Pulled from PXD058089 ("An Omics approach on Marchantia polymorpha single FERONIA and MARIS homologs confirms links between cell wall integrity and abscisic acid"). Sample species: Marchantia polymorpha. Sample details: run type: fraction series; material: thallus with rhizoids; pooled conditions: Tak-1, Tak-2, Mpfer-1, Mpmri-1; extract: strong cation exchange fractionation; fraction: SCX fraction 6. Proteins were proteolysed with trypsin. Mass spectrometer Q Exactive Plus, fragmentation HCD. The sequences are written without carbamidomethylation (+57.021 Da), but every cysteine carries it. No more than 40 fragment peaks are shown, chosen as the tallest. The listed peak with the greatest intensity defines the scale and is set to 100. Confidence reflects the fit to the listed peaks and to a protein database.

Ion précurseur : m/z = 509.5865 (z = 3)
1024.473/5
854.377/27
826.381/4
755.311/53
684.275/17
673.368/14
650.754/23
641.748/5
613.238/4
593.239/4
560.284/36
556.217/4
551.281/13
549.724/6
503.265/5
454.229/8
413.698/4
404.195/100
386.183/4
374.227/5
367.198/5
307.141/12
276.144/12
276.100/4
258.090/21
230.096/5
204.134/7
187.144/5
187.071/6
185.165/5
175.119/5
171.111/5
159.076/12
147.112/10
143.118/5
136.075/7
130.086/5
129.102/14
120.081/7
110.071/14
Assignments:
m/z 110.071: imm. H
m/z 129.102: y1-H2O
m/z 130.086: y1-NH3
m/z 143.118: internal-AV-CO
m/z 147.112: y1
m/z 159.076: a2
m/z 171.111: internal-AV
m/z 187.071: b2
m/z 230.096: internal-PC-CO
m/z 258.090: internal-PC
m/z 307.141: y2
m/z 386.183: y3-H2O
m/z 404.195: y3
m/z 503.265: y4
m/z 556.217: b5
m/z 560.284: y5
m/z 613.238: b6
m/z 673.368: y6
m/z 684.275: b7
m/z 755.311: b8
m/z 826.381: a9
m/z 854.377: b9
Top candidate: DAMTHGAAVLGVPCK (99%)
Molecular formula: C64H107N19O20S2; Calculated mass: 1525.7381 Da; Error: -0.3 ppm; Neutral mass: 1525.738 Da; Stretches of unproven order: D1-A2, M3-H5